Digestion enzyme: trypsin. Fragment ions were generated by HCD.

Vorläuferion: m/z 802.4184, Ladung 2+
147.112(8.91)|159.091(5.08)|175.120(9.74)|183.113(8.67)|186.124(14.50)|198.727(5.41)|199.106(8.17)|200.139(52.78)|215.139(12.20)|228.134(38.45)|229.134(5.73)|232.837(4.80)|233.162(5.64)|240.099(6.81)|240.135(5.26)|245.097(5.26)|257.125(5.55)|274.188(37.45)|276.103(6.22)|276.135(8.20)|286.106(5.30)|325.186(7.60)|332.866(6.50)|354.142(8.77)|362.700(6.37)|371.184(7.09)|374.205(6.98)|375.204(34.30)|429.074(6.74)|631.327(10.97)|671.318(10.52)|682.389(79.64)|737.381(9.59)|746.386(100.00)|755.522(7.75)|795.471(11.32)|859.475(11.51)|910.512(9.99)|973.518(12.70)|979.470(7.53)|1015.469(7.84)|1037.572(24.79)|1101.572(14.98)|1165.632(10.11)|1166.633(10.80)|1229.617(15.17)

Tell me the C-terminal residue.
Arginine, R.

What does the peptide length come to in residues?
The peptide is 13 residues long.

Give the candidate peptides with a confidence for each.
NLFQQNIPLM[Oxidation]DVR
Confidence: very strong, 99%
Alternative assignments: nothing close

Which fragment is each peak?
175.120 -> y1 | 200.139 -> a2 | 228.134 -> b2 | 257.125 -> QQ internal | 274.188 -> y2 | 276.135 -> FQ internal | 325.186 -> NIP internal | 375.204 -> b3 | 631.327 -> b5 | 682.389 -> y6-CH4SO | 746.386 -> y6 | 795.471 -> y7-CH4SO | 859.475 -> y7 | 973.518 -> y8 | 1037.572 -> y9-CH4SO | 1101.572 -> y9 | 1165.632 -> y10-CH4SO | 1166.633 -> y10-CH4SO M+1 | 1229.617 -> y10

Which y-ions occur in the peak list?
y1, y2, y6, y7, y8, y9 and y10.